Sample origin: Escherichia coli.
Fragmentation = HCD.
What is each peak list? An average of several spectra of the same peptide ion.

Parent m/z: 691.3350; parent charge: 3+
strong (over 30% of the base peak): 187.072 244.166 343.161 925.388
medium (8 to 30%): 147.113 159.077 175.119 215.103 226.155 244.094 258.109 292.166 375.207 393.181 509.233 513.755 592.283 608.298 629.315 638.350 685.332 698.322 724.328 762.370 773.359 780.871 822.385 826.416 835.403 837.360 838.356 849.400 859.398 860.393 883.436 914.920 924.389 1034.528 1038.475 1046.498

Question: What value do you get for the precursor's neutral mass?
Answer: With 1.00728 as the proton mass, (m/z − 1.00728) × 3 = 2070.983 Da.

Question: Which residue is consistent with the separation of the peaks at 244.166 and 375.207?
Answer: The step is 131.041; methionine (M) has residue mass 131.040 and matches it.

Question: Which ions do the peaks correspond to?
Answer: 147.113: y1+, 159.077: a2+, 187.072: b2+, 226.155: y2-H2O+, 244.166: y2+, 258.109: b3+, 292.166: int YK, 375.207: y3+, 509.233: int EEIH, 513.755: b9++, 592.283: y9++, 629.315: y15+++, 685.332: precursor-H2O+++, 698.322: y11++, 724.328: b12++, 762.370: y12++, 780.871: b13++, 826.416: y13++, 849.400: b14++, 883.436: y7+, 914.920: b15++, 1046.498: y8+

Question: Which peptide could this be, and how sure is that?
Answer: GEAYKKPDHYEEIHMPK (prob. 99%)